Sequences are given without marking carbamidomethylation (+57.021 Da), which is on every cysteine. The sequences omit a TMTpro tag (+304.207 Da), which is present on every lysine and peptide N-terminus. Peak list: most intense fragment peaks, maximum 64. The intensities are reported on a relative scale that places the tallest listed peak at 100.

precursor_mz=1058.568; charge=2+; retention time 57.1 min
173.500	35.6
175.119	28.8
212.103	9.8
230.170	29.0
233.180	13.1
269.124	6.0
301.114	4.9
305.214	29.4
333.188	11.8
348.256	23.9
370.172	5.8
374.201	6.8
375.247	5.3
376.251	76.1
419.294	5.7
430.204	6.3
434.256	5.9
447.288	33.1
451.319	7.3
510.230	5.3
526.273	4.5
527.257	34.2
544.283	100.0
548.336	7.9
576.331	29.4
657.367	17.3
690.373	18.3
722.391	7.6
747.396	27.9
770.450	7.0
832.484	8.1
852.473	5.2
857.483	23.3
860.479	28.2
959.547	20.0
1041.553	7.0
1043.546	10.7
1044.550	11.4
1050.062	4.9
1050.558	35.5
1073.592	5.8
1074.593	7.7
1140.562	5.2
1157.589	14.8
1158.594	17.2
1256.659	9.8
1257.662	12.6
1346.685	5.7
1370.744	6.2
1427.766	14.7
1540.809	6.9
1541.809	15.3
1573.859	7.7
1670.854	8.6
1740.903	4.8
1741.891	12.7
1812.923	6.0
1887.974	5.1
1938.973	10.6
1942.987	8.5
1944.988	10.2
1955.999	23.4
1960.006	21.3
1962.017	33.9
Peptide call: AAENGLVNGESLIPNGTR, 0.99
PTMs: only the fixed ones
Intensity explained: 66%
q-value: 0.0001
Protein match: Actin-histidine N-methyltransferase (Setd3, G3V6U9)
Residues: 547-564
Species: Rattus norvegicus
Residues whose order the peaks leave open: G9-E10, P14-N15, G16-T17
Ion assignments: [(175.12, "y1"), (212.10, "internal PN"), (269.12, "internal PNG"), (301.11, "internal ENG"), (305.21, "intact tag"), (333.19, "y3"), (348.26, "a1"), (370.17, "internal PNGT"), (376.25, "b1"), (419.29, "a2"), (430.20, "y4-NH3"), (447.29, "b2"), (526.27, "y5-H2O"), (527.26, "y5-NH3"), (544.28, "y5"), (548.34, "a3"), (576.33, "b3"), (657.37, "y6"), (690.37, "b4"), (747.40, "b5"), (770.45, "y7"), (832.48, "a6"), (857.48, "y8"), (860.48, "b6"), (959.55, "b7"), (1043.55, "y10"), (1044.55, "y10 13C"), (1050.06, "p-NH3++"), (1073.59, "b8"), (1074.59, "b8 13C"), (1140.56, "y11-NH3"), (1157.59, "y11"), (1158.59, "y11 13C"), (1256.66, "y12"), (1257.66, "y12 13C"), (1346.69, "b11"), (1540.81, "y15")]

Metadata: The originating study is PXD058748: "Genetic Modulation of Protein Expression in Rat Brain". The sample was obtained from Rattus norvegicus. Sample details: material: whole brain. Peptides were produced with trypsin as the protease. The peptide ions were fragmented by HCD; the mass spectrometer was Orbitrap Fusion.